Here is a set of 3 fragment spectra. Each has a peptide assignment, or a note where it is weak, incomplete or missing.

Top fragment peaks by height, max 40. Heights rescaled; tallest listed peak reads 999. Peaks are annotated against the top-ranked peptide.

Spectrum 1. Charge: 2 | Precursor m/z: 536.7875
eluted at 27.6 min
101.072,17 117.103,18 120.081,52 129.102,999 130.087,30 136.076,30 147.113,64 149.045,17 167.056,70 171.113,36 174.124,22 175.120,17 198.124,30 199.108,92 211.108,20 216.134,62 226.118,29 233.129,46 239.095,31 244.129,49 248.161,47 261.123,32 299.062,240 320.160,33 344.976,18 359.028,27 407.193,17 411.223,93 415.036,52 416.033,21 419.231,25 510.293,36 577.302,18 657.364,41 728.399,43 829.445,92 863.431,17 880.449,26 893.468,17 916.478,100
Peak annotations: a1 (129.10), y8 (916.48), y3 (411.22), y7 (829.45), y1 (147.11), a2 (216.13), immonium F (120.08), b2 (244.13), y2 (248.16), y6 (728.40), y5 (657.36), y4 (510.29), int. TAF (320.16), immonium Y (136.08), y1-NH3 (130.09), b2-H2O (226.12), int. TAFV (419.23), int. STAF (407.19)
Call: (cam)-VSTAFVYTK (very likely, 90%)

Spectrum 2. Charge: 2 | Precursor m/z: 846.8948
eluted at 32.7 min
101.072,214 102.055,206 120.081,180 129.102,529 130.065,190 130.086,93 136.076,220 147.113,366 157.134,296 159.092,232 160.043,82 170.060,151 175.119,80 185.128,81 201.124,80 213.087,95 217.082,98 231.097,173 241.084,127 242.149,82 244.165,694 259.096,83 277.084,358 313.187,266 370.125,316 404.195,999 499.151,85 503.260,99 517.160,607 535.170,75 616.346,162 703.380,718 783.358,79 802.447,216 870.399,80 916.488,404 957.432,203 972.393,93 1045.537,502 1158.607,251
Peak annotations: y3 (404.20), y6 (703.38), y2 (244.17), b4-H2O (517.16), y1-H2O (129.10), y9 (1045.54), y8 (916.49), y1 (147.11), int. EM(ox) (277.08), b3-H2O (370.13), y10 (1158.61), y7 (802.45), a1 (102.06), a2 (231.10), y5 (616.35), b2-H2O (241.08), y4 (503.26), y1-NH3 (130.09), b8-H2O (972.39), b2 (259.10), int. SL (201.12), b4 (535.17)
Call: EEEM(ox)LENVSLVC(cam)PK (near certain, 99%)

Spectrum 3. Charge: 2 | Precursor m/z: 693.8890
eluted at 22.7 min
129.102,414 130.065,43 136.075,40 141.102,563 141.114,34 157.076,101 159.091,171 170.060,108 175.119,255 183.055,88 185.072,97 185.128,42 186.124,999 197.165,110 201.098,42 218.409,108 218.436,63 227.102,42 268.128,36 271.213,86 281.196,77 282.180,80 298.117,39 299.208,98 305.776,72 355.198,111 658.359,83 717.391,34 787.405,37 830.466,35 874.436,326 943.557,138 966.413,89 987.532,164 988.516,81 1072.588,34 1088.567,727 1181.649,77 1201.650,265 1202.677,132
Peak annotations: y9 (1088.57), y7 (874.44), y10 (1201.65), y1 (175.12), b2 (299.21), a2 (271.21), y5 (658.36), b2-NH3 (282.18), b2-H2O (281.20), y6 (787.41)
Call: K(cam)LTISEQNIQR (likely, 65%) / (cam)-KLTISEQNIQR (long shot, 20%)
Too few site-determining ions to place the modification firmly.

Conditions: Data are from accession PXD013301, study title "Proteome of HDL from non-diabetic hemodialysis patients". The biological material was derived from Homo sapiens. The protease used was trypsin. Data were collected on Q Exactive.